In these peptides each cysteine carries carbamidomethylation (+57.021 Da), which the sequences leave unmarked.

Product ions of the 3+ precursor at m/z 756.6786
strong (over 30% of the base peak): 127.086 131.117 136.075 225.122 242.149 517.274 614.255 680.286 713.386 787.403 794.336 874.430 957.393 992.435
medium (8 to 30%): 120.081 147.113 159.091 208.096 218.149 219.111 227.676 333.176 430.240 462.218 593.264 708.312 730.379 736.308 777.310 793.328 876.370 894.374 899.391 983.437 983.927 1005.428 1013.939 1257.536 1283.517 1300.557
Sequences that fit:
  LQPTWNDLGDK[Carbamyl]YNSMEDAK (strong, 85%)
  other (very weak, 15%)
PTMs: carbamylation on K11 | Calculated mass: 2267.0165 Da | Mass error: -1.1 ppm | Matched intensity: 50% | Species: Homo sapiens | Observed mass: 2267.014 Da
Ion assignments: y1+ at 147.113, y2+ at 218.149, y3+ at 333.176, y4+ at 462.218, y5+ at 593.264, y6+ at 680.286, y7+ at 794.336, y8+ at 957.393, y11+ at 1300.557, y17++ at 1013.939, b2+ at 242.149, y7-NH3+ at 777.310, y11-NH3+ at 1283.517, y17-NH3++ at 1005.428, b2-NH3+ at 225.122, int PTWND at 614.255, imm(Y) at 136.075, imm(W) at 159.091

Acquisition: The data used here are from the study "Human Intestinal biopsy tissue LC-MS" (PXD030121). Source species: Homo sapiens. Experimental condition: material: colon biopsy tissue; clinical group: severe ulcerative colitis; treatment: none (no infliximab history). The peptides result from digestion with trypsin. The instrument was Orbitrap Exploris 480, and the fragmentation method was HCD.